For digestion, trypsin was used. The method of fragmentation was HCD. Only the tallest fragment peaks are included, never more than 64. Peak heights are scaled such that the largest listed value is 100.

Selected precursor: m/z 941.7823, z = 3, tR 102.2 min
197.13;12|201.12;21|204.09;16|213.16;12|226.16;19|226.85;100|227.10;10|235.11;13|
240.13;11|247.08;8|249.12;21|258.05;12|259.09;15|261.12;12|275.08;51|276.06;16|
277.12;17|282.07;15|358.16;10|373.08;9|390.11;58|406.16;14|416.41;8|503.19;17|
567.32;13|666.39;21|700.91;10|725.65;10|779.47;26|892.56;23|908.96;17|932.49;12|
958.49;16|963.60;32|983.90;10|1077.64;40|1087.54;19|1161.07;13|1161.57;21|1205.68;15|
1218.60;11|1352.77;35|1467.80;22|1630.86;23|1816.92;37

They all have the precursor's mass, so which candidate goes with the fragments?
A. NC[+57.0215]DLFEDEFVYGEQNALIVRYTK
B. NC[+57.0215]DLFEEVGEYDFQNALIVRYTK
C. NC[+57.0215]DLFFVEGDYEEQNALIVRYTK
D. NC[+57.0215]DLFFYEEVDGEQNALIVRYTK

Candidate B. Matched b and y ion counts: 12 for A, 18 for B, 12 for C and 13 for D.

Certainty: 0.99
Fragment assignments: 213.16 -> IV internal, 247.08 -> a2, 249.12 -> FE-CO internal, 258.05 -> b2-NH3, 259.09 -> EE internal, 275.08 -> b2, 276.06 -> C[+57.0215]D internal, 277.12 -> FE internal, 373.08 -> b3-NH3, 390.11 -> b3, 503.19 -> b4, 567.32 -> y4, 666.39 -> y5, 779.47 -> y6, 892.56 -> y7, 908.96 -> y15^2, 958.49 -> y16^2, 963.60 -> y8, 1077.64 -> y9, 1087.54 -> y18^2, 1161.07 -> y19^2, 1161.57 -> y19^2+i, 1205.68 -> y10, 1352.77 -> y11, 1467.80 -> y12, 1630.86 -> y13, 1816.92 -> y15